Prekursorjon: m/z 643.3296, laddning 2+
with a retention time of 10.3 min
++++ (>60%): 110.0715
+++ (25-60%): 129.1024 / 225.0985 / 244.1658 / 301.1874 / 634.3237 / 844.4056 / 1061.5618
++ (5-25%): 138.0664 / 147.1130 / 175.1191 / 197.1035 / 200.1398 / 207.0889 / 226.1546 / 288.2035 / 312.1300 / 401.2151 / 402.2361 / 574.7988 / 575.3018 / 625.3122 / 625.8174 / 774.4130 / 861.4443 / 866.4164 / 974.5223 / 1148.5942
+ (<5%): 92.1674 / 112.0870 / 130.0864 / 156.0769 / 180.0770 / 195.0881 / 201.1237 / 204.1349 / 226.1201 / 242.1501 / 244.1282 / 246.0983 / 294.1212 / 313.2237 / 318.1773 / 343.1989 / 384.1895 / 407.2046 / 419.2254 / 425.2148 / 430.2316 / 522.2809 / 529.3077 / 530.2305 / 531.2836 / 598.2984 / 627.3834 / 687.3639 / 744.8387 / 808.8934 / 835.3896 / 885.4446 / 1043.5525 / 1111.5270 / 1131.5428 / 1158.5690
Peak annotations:
H immonium 110.0715
b2 225.0985
precursor-18(2+) 634.3237
y10 1061.5618
y11 1148.5942
y1 175.1191
y8 861.4443
y3 401.2151
int(AK) 200.1398
y7 774.4130
y9 974.5223
b2-18 207.0889
a2 197.1035
int(KP) 226.1546
y11(2+) 574.7988
b3 312.1300
b4 425.2148
b4-18 407.2046
b3-18 294.1212
y3-17 384.1895
y10(2+) 531.2836
y4 529.3077
b9 885.4446
int(SL) 201.1237
y10-18(2+) 522.2809
R-17 immonium 112.0870
y10-18 1043.5525
Candidate: HSSLSSSAKPER, probability 0.99
Molecular formula: C52H88N18O20 | Theoretical neutral mass: 1284.6422 Da | Explained intensity: 53% | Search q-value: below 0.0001

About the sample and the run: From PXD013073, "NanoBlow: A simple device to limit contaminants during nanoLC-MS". organism=Mus musculus. Recorded for this sample: material: brain tryptic digest; dose: 100 ng peptide injected. Proteolysis: trypsin. Note that the data were acquired on Q Exactive with HCD fragmentation.